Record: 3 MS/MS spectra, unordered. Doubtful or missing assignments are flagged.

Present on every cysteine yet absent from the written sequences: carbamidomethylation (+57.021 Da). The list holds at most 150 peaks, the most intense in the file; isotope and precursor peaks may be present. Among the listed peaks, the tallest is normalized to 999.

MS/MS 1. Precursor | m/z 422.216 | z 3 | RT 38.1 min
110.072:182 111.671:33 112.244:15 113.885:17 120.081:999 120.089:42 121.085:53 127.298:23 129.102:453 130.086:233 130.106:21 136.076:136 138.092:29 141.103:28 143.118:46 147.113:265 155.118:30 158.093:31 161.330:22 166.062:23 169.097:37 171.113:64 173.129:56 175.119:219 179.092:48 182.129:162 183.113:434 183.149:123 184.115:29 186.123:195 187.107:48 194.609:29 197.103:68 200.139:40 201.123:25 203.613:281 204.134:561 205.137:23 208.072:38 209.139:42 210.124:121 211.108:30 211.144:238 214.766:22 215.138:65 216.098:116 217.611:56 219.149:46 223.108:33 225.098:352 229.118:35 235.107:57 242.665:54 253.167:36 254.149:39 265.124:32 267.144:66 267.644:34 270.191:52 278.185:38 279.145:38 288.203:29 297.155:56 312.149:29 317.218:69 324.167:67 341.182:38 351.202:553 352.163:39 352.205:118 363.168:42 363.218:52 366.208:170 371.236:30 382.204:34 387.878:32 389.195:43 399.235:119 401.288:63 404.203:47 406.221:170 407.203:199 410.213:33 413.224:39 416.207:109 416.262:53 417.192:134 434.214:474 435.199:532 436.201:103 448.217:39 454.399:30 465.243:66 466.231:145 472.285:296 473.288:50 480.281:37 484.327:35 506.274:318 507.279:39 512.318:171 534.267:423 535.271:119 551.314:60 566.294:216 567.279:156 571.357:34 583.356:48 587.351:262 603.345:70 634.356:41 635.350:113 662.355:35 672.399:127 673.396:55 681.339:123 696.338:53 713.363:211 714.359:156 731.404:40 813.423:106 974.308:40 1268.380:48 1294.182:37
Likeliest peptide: QVSHVFTN(deam)FGK
Certainty: 75%
Also possible: Q(deam)VSHVFTNFGK, probability 20%
The site of the modification is ambiguous.
Source protein: F-box only protein 17 (FBXO17, Q96EF6)
Peak annotations (top candidate): 147.113 is y(1), 204.134 is y(2), 351.202 is y(3), 466.231 is y(4), 567.279 is y(5), 813.423 is y(7), 129.102 is y(1)-H2O, 130.086 is y(1)-NH3, 186.123 is y(2)-H2O, 187.107 is y(2)-NH3, 448.217 is y(4)-H2O, 696.338 is y(6)-H2O, 210.124 is b(2)-H2O, 211.108 is b(2)-NH3, 297.155 is b(3)-H2O, 434.214 is b(4)-H2O, 435.199 is b(4)-NH3, 217.611 is b(4)-H2O++, 534.267 is b(5)-NH3, 267.144 is b(5)-H2O++, 681.339 is b(6)-NH3, 200.139 is a(2), 416.207 is parent-H2O+++, 197.103 is SH-CO internal, 225.098 is SH internal, 324.167 is VSH internal, 110.072 is imm H, 120.081 is imm F, 121.085 is imm F iso1, 130.106 is y(1)-H2O iso1, 205.137 is y(2) iso1, 267.644 is b(5)-H2O++ iso1, 352.205 is y(3) iso1, 436.201 is b(4)-NH3 iso1, 535.271 is b(5)-NH3 iso1

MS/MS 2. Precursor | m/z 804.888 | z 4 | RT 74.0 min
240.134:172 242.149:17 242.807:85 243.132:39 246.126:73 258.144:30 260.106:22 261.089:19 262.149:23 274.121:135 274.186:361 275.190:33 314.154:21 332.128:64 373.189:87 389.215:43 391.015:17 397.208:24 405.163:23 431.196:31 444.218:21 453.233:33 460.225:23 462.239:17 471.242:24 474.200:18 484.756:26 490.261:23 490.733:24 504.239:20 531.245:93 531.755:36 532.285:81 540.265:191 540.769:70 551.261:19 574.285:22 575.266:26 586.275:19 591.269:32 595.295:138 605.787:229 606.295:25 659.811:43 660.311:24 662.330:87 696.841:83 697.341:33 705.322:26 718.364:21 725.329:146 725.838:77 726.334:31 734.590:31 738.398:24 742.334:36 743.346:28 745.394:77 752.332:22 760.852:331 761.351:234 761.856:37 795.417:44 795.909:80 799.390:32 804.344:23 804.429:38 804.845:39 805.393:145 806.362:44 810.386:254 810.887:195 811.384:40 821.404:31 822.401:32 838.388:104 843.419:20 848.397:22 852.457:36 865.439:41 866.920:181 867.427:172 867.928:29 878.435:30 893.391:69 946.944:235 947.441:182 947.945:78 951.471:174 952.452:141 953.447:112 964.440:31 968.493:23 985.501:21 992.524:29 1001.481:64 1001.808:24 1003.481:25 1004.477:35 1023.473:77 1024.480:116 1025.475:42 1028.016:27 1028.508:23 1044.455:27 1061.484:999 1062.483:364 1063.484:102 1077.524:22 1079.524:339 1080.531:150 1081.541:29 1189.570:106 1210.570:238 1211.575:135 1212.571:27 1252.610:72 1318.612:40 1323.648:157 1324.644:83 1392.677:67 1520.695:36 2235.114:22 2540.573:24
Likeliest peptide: DVMQNHLLQMLCLVAMEKPASTNSDDVR selected as M+1
Certainty: 90%
Also possible: none in contention
Cleavages seen: 20 of 27 | Source protein: Glucose-6-phosphate 1-dehydrogenase (G6PD, P11413)
Peak annotations: 274.186 is y(2), 389.215 is y(3), 504.239 is y(4), 591.269 is y(5), 705.322 is y(6), 893.391 is y(8), 964.440 is y(9), 1061.484 is y(10), 531.245 is y(10)++, 1189.570 is y(11), 595.295 is y(11)++, 1318.612 is y(12), 659.811 is y(12)++, 725.329 is y(13)++, 1520.695 is y(14), 760.852 is y(14)++, 810.386 is y(15)++, 866.920 is y(16)++, 946.944 is y(17)++, 1003.481 is y(18)++, 474.200 is b(4), 838.388 is b(7), 951.471 is b(8), 1079.524 is b(9), 540.265 is b(9)++, 1210.570 is b(10), 605.787 is b(10)++, 1323.648 is b(11), 662.330 is b(11)++, 742.334 is b(12)++, 1044.455 is y(10)-NH3, 752.332 is y(14)-NH3++, 531.755 is b(9)-NH3++, 240.134 is EK-H2O internal, 242.149 is LQ internal, 246.126 is LC-CO internal, 258.144 is EK internal, 260.106 is MQ internal, 261.089 is ME internal, 274.121 is LC internal, 332.128 is AME internal, 373.189 is LQM internal, 405.163 is MLC internal, 431.196 is VAME internal, 275.190 is y(2) iso1, 540.769 is b(9)++ iso1, 660.311 is y(12)++ iso1, 761.351 is y(14)++ iso1, 761.856 is y(14)++ iso2, 810.887 is y(15)++ iso1, 811.384 is y(15)++ iso2, 867.427 is y(16)++ iso1, 867.928 is y(16)++ iso2, 947.441 is y(17)++ iso1, 947.945 is y(17)++ iso2, 1062.483 is y(10) iso1, 1063.484 is y(10) iso2, 1080.531 is b(9) iso1, 1081.541 is b(9) iso2, 1211.575 is b(10) iso1, 1212.571 is b(10) iso2, 1324.644 is b(11) iso1

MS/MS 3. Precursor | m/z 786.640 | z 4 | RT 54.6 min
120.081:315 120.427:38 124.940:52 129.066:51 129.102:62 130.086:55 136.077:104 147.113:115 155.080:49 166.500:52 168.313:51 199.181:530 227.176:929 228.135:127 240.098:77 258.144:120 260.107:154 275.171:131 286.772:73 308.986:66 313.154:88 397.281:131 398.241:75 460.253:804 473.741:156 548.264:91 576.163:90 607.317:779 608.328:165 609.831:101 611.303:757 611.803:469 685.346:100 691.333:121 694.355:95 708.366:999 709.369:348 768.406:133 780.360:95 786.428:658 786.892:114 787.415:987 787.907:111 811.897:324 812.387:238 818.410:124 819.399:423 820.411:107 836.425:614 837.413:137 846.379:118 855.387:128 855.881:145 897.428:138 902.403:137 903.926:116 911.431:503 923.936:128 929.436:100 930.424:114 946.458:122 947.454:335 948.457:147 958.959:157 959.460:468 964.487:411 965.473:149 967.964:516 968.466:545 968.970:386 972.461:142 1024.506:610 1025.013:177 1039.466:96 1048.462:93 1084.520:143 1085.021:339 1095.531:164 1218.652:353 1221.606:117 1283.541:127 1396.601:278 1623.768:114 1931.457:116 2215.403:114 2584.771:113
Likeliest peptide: LLIGPMQETASSHEQPASGLMQQTFGQQK selected as M+1
Certainty: 90%
Also possible: none in contention
Cleavages seen: 12 of 28 | Source protein: Enhancer of filamentation 1 (NEDD9, Q14511)
Peak annotations: 147.113 is y(1), 275.171 is y(2), 460.253 is y(4), 607.317 is y(5), 708.366 is y(6), 836.425 is y(7), 964.487 is y(8), 1095.531 is y(9), 548.264 is y(9)++, 227.176 is b(2), 397.281 is b(4), 811.897 is b(15)++, 967.964 is b(19)++, 1024.506 is b(20)++, 129.102 is y(1)-H2O, 130.086 is y(1)-NH3, 258.144 is y(2)-NH3, 691.333 is y(6)-NH3, 818.410 is y(7)-H2O, 819.399 is y(7)-NH3, 946.458 is y(8)-H2O, 947.454 is y(8)-NH3, 473.741 is y(8)-H2O++, 958.959 is b(19)-H2O++, 959.460 is b(19)-NH3++, 199.181 is a(2), 155.080 is GP internal, 260.107 is MQ internal, 120.081 is imm F, 709.369 is y(6) iso1, 948.457 is y(8)-NH3 iso1, 968.466 is b(19)++ iso1, 968.970 is b(19)++ iso2, 1025.013 is b(20)++ iso1

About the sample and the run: Species: Homo sapiens. Proteolytic enzyme: trypsin. Fragmentation method: HCD.